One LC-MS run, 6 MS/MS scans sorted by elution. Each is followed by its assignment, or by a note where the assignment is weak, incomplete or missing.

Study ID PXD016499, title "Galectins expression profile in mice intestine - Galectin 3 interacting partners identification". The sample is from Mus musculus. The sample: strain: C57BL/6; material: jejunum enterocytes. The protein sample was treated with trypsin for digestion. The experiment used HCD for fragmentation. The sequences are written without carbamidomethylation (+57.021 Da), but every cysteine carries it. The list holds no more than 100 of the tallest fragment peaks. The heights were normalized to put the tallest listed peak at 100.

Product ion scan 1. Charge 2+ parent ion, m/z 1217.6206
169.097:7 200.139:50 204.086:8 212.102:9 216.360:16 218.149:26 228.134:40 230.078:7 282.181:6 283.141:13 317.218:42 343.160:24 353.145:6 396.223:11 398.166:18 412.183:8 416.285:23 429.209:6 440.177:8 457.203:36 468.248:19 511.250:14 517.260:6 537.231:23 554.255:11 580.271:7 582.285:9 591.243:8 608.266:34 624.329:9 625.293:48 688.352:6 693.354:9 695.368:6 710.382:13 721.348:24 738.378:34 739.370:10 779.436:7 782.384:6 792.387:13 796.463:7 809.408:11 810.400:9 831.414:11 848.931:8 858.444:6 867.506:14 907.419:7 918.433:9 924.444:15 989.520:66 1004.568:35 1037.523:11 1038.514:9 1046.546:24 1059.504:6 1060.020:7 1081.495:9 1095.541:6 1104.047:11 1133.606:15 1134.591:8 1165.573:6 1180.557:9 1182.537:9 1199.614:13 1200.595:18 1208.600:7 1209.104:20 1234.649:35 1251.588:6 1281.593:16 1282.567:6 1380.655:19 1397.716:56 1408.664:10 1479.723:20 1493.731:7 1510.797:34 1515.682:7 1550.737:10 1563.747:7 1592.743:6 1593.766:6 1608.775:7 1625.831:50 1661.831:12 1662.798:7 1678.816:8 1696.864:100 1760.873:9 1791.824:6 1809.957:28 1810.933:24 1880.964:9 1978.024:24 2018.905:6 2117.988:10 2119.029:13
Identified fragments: 218.15: y2+ +AK, 317.22: y3+ +V, 416.29: y4+ +V, 796.46: y7+ +H[+15.9949]QV, 867.51: y8+ +A, 1004.57: y9+ +H, 1133.61: y10+ +E, 1234.65: y11+ +T, 1397.72: y12+ +Y, 1510.80: y13+ +I, 1625.83: y14+ +D, 1696.86: y15+ +A, 848.93: y15++, 1809.96: y16+ +I, 1880.96: y17+ +A, 1978.02: y18+ +P, 989.52: y18++, 1046.55: y19++ +N, 1104.05: y20++ +D, 228.13: b2+ +NI, 343.16: b3+ +D, 457.20: b4+ +N, 554.26: b5+ +P, 625.29: b6+ +A, 738.38: b7+ +I, 809.41: b8+ +A, 924.44: b9+ +D, 1037.52: b10+ +I, 1200.60: b11+ +Y, 1791.82: b16+, 2117.99: b19+ +QVV, 1059.50: b19++, 779.44: y7-NH3+, 1608.78: y14-NH3+, 1095.54: y20-NH3++, 440.18: b4-NH3+, 537.23: b5-NH3+, 608.27: b6-NH3+, 721.35: b7-NH3+, 792.39: b8-NH3+, 907.42: b9-NH3+, 200.14: a2+, 429.21: a4+, 710.38: a7+, 1208.60: p-H2O++, 1209.10: p-NH3++, 169.10: int. PA, 212.10: int. NP, 230.08: int. DN, 282.18: int. PAI, 283.14: int. NPA, 396.22: int. NPAI, 398.17: int. DNPA
Best hit: NIDNPAIADIYTEHAH[+15.9949]QVVVAK (good, 90%)

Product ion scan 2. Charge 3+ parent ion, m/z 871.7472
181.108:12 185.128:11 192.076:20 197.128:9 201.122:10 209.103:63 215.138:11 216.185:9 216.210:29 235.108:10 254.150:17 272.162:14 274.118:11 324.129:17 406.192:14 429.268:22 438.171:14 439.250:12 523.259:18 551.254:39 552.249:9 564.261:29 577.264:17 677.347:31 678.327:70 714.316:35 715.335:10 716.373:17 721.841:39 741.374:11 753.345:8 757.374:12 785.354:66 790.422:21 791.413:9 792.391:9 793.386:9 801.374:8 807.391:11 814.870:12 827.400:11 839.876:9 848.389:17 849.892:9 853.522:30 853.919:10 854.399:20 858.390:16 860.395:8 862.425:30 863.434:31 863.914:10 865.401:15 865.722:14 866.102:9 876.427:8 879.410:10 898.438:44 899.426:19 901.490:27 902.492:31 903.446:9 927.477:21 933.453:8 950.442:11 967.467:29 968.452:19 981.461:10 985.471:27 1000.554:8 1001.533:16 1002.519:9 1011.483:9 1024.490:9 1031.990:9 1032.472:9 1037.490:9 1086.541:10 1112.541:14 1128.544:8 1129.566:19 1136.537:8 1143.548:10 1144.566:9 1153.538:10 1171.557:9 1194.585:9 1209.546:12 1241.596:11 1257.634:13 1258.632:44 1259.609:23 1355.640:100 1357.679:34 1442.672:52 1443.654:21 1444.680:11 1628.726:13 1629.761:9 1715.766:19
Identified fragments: 406.19: y4+, 564.26: y6+ +SA, 677.35: y7+ +L, 790.42: y8+ +L, 927.48: y9+ +H, 1143.55: y11+ +S[+27.9949]T, 1442.67: y14+ +SPD, 721.84: y14++, 1628.73: y15+ +W, 814.87: y15++, 1715.77: y16+ +S, 858.39: y16++, 950.44: y18++ +AI, 1031.99: y19++ +Y, 209.10: b2+ +AH, 324.13: b3+ +D, 438.17: b5+ +GG, 551.25: b6+ +I, 714.32: b7+ +Y, 785.35: b8+ +A, 898.44: b9+ +I, 985.47: b10+ +S, 1171.56: b11+ +W, 1355.64: b13+ +SP, 678.33: b13++, 274.12: y6-NH3++, 849.89: y16-NH3++, 1136.54: y22-H2O++, 967.47: b10-H2O+, 1153.54: b11-H2O+, 577.26: b11-H2O++, 181.11: a2+, 523.26: a6+, 185.13: int. AI, 201.12: int. IS, 235.11: int. YA, 254.15: int. AIS-H2O, 272.16: int. AIS
Best hit: AHDGGIYAISWSPDS[+27.9949]THLLSASGDK (fair, 75%) / AHDGGIYAISWSPDST[+27.9949]HLLSASGDK (speculative, 15%)
Localization is not certain.

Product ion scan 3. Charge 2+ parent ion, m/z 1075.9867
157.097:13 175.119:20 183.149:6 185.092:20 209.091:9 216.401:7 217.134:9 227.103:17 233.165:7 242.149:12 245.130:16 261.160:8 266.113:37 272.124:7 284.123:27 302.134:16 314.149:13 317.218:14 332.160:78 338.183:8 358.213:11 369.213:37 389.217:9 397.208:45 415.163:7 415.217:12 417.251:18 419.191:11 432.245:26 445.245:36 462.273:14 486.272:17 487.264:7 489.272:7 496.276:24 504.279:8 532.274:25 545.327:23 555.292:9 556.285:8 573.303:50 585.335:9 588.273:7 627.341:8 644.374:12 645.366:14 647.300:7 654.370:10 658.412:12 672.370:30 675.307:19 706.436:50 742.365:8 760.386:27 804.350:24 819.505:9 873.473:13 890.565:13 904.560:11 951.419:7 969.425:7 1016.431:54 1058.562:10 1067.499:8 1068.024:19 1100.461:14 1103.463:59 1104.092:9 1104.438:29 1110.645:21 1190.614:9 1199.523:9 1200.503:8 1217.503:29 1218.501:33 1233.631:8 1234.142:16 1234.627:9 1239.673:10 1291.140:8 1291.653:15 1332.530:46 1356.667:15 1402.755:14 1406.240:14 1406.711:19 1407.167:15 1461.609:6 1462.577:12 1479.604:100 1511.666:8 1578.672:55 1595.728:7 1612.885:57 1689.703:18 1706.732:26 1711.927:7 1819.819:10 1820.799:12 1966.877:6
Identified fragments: 175.12: y1+ +R, 338.18: y2+ +Y, 588.27: y4+ +SY, 675.31: y5+ +S, 804.35: y6+ +E, 1016.43: y8+ +PD, 1103.46: y9+ +S, 1218.50: y10+ +N[+0.9840], 1332.53: y11+ +N, 1479.60: y12+ +F, 1578.67: y13+ +V, 1706.73: y14+ +Q, 1819.82: y15+ +L, 1966.88: y16+ +F, 185.09: b2+ +SP, 332.16: b3+ +F, 445.25: b4+ +L, 573.30: b5+ +Q, 672.37: b6+ +V, 1462.58: y12-NH3+, 1689.70: y14-NH3+, 314.15: b3-H2O+, 555.29: b5-H2O+, 157.10: a2+, 417.25: a4+, 644.37: a6+, 217.13: int. PF-CO, 233.17: int. FL-CO, 242.15: int. LQ, 245.13: int. PF, 261.16: int. FL, 358.21: int. PFL, 389.22: int. FLQ, 486.27: int. PFLQ, 585.34: int. PFLQV
Best hit: SPFLQVFNN[+0.9840]SPDESSYYR (tentative, 55%) / SPFLQVFN[+0.9840]NSPDESSYYR (tentative, 45%)
Localization is not certain.

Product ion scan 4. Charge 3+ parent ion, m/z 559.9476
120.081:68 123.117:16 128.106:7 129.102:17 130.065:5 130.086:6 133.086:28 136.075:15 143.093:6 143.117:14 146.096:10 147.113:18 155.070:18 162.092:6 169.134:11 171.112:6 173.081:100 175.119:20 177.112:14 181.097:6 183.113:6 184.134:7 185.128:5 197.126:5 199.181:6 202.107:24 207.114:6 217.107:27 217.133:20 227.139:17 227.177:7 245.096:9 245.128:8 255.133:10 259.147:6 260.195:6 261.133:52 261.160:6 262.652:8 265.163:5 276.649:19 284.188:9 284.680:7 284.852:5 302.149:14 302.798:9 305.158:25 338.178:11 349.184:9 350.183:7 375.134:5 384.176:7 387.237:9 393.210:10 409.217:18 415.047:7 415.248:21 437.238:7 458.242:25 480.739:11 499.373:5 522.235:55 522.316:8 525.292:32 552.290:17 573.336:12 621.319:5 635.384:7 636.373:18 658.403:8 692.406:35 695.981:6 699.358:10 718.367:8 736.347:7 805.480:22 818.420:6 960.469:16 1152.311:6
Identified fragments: 147.11: y1+ +K, 522.24: y4+ +PMM[+15.9949], 718.37: y6+ +PV, 245.13: b2+ +[+26.0157]-FA, 302.15: b3+ +G, 552.29: b5+ +LH, 276.65: b5++, 699.36: b6+ +F, 350.18: b6++, 960.47: b8+ +FN, 480.74: b8++, 129.10: y1-H2O+, 130.09: y1-NH3+, 458.24: y4-CH4SO+, 146.10: a1+, 217.13: a2+, 120.08: F immonium
Best hit: [+26.0157]-FAGLHFFNPVPMM[+15.9949]K (tentative, 45%) / [+26.0157]-FAGLHFFNPVPM[+15.9949]MK (tentative, 40%) / another sequence or form (speculative, 15%)
Localization is not certain.

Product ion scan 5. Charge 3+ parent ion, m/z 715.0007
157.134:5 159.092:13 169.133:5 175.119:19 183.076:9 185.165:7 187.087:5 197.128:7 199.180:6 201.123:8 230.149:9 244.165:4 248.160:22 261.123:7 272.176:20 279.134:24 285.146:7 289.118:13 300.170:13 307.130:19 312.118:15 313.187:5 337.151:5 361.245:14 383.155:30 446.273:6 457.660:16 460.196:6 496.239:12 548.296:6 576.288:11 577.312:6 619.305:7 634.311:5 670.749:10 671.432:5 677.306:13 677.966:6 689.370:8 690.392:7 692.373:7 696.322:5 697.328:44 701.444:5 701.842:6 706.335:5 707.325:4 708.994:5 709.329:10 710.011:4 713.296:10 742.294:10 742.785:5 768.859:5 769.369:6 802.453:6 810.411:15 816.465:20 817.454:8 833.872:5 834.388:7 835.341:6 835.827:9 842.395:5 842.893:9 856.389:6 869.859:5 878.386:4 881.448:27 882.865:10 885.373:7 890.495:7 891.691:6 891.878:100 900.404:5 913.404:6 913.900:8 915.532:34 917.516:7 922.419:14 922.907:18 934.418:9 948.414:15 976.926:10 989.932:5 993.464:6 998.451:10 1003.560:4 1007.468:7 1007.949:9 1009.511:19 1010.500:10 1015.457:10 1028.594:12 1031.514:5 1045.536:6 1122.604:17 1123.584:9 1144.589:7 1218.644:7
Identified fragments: 248.16: y2+ +TK, 361.25: y3+ +I, 577.31: y5+ +TD, 690.39: y6+ +L, 917.52: y8+ +NI, 768.86: y15++, 842.40: y16++ +F, 922.42: y17++ +C, 1015.46: y18++ +W, 677.31: y18+++, 300.17: b2+ +IW, 460.20: b3+ +C, 230.15: y2-H2O+, 833.87: y16-NH3++, 913.40: y17-H2O++, 913.90: y17-NH3++, 272.18: a2+, 708.99: p-H2O+++, 709.33: p-NH3+++, 159.09: W immonium, 842.89: y16++ isotope
Best hit: IWCFGPDGTGPNILTDITK plus a calcium ion in place of two protons (+37.947 Da), site not determined (good, 90%)

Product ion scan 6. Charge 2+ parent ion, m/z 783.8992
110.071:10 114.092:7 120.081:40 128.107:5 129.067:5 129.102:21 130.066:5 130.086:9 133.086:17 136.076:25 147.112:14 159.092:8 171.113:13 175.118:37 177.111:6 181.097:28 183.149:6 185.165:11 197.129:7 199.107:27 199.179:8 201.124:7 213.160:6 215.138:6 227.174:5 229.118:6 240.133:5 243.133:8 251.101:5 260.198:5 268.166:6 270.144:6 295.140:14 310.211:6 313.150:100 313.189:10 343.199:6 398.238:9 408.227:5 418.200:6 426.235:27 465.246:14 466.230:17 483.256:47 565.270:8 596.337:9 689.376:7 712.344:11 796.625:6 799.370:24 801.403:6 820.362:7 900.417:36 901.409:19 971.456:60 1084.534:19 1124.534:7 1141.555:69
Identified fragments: 175.12: y1+ +R, 418.20: y3+ +NE, 565.27: y4+ +F, 712.34: y5+ +F, 799.37: y6+ +S, 900.42: y7+ +T, 971.46: y8+ +A, 1084.53: y9+ +L, 1141.56: y10+ +G, 199.11: b2+ +[+42.0106]-VG, 313.15: b3+ +N, 426.24: b4+ +L, 483.26: b5+ +G, 596.34: b6+ +L, 1124.53: y10-NH3+, 181.10: b2-H2O+, 295.14: b3-H2O+, 408.23: b4-H2O+, 465.25: b5-H2O+, 466.23: b5-NH3+, 114.09: a1+, 171.11: a2+, 398.24: a4+, 343.20: int. GLAT, 120.08: F immonium
Best hit: [+42.0106]-VGNLGLATSFFNER (good, 85%) / another sequence or form (speculative, 15%)